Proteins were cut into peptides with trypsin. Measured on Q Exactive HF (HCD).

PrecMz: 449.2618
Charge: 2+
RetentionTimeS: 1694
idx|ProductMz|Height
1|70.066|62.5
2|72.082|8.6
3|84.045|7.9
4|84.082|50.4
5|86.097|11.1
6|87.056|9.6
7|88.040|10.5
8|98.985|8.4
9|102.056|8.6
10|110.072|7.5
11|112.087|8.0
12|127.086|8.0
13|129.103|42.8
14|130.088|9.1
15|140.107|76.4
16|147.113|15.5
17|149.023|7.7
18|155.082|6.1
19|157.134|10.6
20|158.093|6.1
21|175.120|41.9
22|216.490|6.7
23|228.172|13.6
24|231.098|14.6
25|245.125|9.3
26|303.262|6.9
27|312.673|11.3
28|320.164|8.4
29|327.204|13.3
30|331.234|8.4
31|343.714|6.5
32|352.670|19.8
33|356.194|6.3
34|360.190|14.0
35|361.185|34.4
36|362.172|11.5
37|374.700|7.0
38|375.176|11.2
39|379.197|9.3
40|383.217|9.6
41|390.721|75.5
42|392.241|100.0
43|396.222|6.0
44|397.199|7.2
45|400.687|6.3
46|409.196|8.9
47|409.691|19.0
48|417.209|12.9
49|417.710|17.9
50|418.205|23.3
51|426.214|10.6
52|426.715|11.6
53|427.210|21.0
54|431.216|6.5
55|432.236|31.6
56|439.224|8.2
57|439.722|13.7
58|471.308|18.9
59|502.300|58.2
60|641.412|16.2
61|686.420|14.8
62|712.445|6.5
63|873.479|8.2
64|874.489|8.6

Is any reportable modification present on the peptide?
Yes, specifically propionylation on K3 and propionylation on K6.

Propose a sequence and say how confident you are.
NPK(prop)GNK(prop)K, probability 0.90

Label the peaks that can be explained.
70.066 immonium P | 84.082 immonium K-NH3 | 87.056 a1 | 129.103 y1-H2O | 130.088 y1-NH3 | 147.113 y1 | 331.234 y2 | 343.714 y5++ | 356.194 internal K(prop)GN | 379.197 b3-NH3 | 392.241 y6++ | 396.222 b3 | 502.300 y4 | 686.420 y5

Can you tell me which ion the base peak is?
The identity of the m/z 392.241 peak is y6++: the last 6 residues (PKGNKK), charge 2+.

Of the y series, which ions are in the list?
y1, y2, y4, y5 and y6.